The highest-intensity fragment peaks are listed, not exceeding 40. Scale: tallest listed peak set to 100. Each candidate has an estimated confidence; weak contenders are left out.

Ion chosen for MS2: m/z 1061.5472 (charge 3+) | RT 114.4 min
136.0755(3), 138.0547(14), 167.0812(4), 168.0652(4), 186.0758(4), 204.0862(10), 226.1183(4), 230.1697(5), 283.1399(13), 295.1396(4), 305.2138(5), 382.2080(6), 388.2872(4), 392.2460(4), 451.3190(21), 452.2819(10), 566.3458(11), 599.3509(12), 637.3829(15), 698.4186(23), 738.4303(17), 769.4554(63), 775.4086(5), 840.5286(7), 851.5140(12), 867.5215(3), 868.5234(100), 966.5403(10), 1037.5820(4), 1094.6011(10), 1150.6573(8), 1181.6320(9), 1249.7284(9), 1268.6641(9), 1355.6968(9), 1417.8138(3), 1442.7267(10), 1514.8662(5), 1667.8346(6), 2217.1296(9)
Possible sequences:
- [TMTpro]-FFVAVPGQVVS[Phospho]PQSSSSGADLTADK[TMTpro], 99%
Calculated mass: 3181.6194 Da
Intensity explained: 85%
Bond coverage: 20 of 24
Source protein: C-Jun-amino-terminal kinase-interacting protein 4 (Spag9, A0A0G2K6E8)
Protein positions: 1245-1269
Precursor neutral mass: 3181.620 Da
Ion assignments: b5 868.52; b4 769.46; b3 698.42; y1 451.32; y4 738.43; y3 637.38; PGQ internal 283.14; y5 851.51; b2 599.35; y2 566.35; b1 452.28; y6 966.54; y12 1442.73; y8 1094.60; y10 1268.66; b9 1249.73; y11 1355.70; y9 1181.63; b8 1150.66; a5 840.53; y14 1667.83; VPGQ internal 382.21; intact tag 305.21; b12-H3PO4 1514.87; y7 1037.58; PQ internal 226.12; b11-H3PO4 1417.81

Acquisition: Sample species: Rattus norvegicus. Conditions of this sample: material: hippocampus; time: aged (70 weeks old at start); extract: phosphopeptide enrichment; tmt mix: ethanol gavage and water gavage rats; fraction: 11. Proteins were proteolysed with trypsin. MS used: Q Exactive HF.